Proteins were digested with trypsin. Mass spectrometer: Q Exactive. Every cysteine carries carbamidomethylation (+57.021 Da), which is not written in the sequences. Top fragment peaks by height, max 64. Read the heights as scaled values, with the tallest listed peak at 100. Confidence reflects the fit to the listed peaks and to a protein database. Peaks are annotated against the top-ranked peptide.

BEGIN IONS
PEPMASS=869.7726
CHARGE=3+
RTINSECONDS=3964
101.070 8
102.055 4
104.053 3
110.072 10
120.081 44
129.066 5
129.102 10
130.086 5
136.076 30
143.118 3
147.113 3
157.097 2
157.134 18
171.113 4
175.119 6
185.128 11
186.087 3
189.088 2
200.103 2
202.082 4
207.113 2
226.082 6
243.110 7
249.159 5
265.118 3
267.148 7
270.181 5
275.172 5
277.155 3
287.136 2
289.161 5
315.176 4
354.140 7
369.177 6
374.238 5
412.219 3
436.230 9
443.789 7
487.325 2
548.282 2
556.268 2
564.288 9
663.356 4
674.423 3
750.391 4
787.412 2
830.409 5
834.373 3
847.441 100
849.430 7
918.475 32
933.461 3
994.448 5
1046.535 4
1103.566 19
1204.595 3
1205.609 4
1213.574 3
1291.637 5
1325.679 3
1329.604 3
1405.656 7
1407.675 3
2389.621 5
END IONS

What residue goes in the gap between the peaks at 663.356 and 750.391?
Delta = 87.035; match: serine (S) (residue mass 87.032).

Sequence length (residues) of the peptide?
25 residues.

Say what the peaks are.
175.119 is y1 +R | 289.161 is y3 +GG | 436.230 is y4 +F | 564.288 is y5 +Q | 663.356 is y6 +V | 750.391 is y7 +S | 847.441 is y8 +P | 918.475 is y9 +A | 1046.535 is y10 +Q | 1204.595 is y12 +TG | 1291.637 is y13 +S | 1405.656 is y14 +N | 185.128 is b2 +AI | 556.268 is b5 +ENQ | 834.373 is b7 +MF | 933.461 is b8 +V | 1103.566 is b10 +VA | 830.409 is y8-NH3 | 157.134 is a2 | 143.118 is int(VA-CO) | 171.113 is int(VA) | 186.087 is int(GQ) | 189.088 is int(ST) | 200.103 is int(QA) | 202.082 is int(NS) | 243.110 is int(NQ) | 270.181 is int(VVA) | 287.136 is int(TGQ) | 412.219 is int(PSVQ) | 101.070 is imm(Q) | 102.055 is imm(E) | 104.053 is imm(M) | 120.081 is imm(F)

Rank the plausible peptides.
* AIENQMFVVAVNSTGQAPSVQFGGR (0.99)

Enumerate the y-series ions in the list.
y1, y3, y4, y5, y6, y7, y8, y9, y10, y12, y13 and y14.